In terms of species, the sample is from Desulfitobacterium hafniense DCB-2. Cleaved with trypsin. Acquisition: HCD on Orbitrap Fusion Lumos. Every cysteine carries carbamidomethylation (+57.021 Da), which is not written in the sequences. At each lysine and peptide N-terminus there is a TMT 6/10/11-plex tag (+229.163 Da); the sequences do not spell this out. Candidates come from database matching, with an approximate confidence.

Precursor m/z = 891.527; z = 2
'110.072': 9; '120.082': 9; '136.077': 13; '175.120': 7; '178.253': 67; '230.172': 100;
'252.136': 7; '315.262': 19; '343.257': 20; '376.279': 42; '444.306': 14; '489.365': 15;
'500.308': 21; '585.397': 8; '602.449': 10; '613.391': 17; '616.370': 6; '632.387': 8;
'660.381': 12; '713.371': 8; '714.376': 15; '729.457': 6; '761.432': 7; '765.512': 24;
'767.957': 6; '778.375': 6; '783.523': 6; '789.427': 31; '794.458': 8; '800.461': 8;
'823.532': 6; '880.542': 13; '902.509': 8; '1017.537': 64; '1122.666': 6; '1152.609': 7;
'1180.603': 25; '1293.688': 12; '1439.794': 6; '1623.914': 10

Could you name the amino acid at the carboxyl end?
Lysine, K.

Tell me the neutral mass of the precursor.
Result 1781.039 Da; calc: (m/z − 1.00728) × 2.

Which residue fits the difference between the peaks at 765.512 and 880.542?
Gap: 115.030 | Match: aspartate (D) | Residue mass: 115.027

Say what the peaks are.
{"376.279": "y1 +K", "489.365": "y2 +L", "602.449": "y3 +L", "765.512": "y4 +Y", "880.542": "y5 +D", "1122.666": "y7 +EI", "1439.794": "y10 +TSE", "343.257": "b1 +L", "444.306": "b2 +T", "660.381": "b4 +SE", "789.427": "b5 +E", "902.509": "b6 +I", "1017.537": "b7 +D", "1180.603": "b8 +Y", "1293.688": "b9 +L", "315.262": "a1", "632.387": "a4", "761.432": "a5", "1152.609": "a8", "136.077": "Imm-Y", "230.172": "intact tag"}

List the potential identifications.
LTSEEIDYLLK
ID confidence: 99%
Next best: -

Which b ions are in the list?
b1, b2, b4, b5, b6, b7, b8 and b9.

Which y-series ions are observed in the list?
y1, y2, y3, y4, y5, y7 and y10.

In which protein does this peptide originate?
Uncharacterized protein (Dhaf_0385, B8G1S9), residues 8 to 18.